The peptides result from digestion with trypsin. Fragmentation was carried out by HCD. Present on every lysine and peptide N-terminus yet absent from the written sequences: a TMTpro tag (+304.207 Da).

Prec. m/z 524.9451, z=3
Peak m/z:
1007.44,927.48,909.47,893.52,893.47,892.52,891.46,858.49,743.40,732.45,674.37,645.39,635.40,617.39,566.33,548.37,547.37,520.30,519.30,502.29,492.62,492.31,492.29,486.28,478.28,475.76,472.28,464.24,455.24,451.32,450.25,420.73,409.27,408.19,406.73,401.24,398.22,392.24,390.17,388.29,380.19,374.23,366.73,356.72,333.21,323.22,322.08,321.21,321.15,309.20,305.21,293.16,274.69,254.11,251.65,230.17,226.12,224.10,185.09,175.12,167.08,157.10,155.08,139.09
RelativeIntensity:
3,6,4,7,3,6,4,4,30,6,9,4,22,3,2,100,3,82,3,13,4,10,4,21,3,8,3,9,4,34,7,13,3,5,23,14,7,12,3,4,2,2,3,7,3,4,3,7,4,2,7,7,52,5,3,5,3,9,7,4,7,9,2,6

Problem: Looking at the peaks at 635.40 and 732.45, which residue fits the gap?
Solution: The distance between the peaks is 97.05, which fits the residue mass of proline (P), 97.05.

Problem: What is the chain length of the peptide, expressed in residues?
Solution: Residues: 9.

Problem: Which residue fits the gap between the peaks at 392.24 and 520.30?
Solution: Subtraction gives 128.06, which matches the residue mass of glutamine (Q) (128.06).

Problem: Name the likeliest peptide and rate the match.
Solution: SQPGS(+79.97)PSPK - 0.99

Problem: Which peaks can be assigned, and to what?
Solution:
* 155.08 = internal PG
* 157.10 = internal PS-CO
* 167.08 = internal PS-H2O
* 185.09 = internal PS
* 226.12 = internal QP
* 274.69 = y2²⁺
* 305.21 = tag ion
* 309.20 = y3-H2O²⁺
* 322.08 = internal PGS(+79.97)
* 366.73 = y4²⁺
* 392.24 = b1
* 401.24 = y5-H3PO4²⁺
* 451.32 = y1
* 478.28 = y7-H3PO4²⁺
* 492.29 = prec-H3PO4³⁺
* 492.31 = a2
* 492.62 = prec-H3PO4³⁺ 13C
* 502.29 = b2-H2O
* 520.30 = b2
* 548.37 = y2
* 617.39 = y3-H2O
* 635.40 = y3
* 674.37 = b4
* 732.45 = y4
* 743.40 = b5-H3PO4
* 858.49 = y6-H3PO4
* 927.48 = b7-H3PO4
* 1007.44 = b7-H2O

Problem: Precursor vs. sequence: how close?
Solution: The calculated m/z equals 524.9475; accordingly, the error equals -4.5 ppm.

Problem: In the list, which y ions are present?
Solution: y1, y2, y3 and y4.